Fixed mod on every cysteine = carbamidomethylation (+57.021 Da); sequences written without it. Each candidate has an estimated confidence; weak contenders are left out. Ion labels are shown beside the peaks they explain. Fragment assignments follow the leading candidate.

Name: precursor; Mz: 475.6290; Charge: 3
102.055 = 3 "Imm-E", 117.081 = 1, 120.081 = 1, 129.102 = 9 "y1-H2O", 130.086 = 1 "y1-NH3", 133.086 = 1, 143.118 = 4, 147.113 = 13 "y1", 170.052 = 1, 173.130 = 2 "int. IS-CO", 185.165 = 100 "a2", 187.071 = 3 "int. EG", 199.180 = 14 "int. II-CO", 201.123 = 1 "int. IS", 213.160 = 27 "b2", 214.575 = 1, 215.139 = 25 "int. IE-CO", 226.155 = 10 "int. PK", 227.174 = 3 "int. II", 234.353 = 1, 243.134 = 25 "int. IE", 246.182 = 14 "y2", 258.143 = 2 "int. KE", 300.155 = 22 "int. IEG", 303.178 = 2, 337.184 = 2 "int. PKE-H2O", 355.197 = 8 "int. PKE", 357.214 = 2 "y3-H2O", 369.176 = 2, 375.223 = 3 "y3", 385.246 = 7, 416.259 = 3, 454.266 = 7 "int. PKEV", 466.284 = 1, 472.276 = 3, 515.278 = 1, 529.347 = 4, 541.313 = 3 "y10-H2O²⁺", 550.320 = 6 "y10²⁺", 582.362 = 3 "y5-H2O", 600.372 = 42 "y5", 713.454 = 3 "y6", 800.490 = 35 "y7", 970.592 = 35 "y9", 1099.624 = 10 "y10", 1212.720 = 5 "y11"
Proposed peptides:
- VIIEGISLPKEVK (very strong, 99%)
Mods: none | Molecular formula: C66H117N15O19 | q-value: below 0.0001 | Taxon: Nitrososphaera viennensis | Order not shown by the fragments: V1-I2, G5-I6, P9-K10

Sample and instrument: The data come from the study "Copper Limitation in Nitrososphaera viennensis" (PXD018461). organism=Nitrososphaera viennensis EN76. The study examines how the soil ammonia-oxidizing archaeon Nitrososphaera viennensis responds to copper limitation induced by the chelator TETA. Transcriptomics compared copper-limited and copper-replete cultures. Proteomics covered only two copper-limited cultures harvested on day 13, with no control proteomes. Experimental condition: strain: EN76; material: cells; treatment: copper limitation (TETA chelator); time: 13 days; extract: TRIzol protein extract. The peptides result from digestion with trypsin. The instrument in this experiment was Q Exactive Plus. Where isotope peaks gave a fragment's charge, it was converted to its singly charged m/z.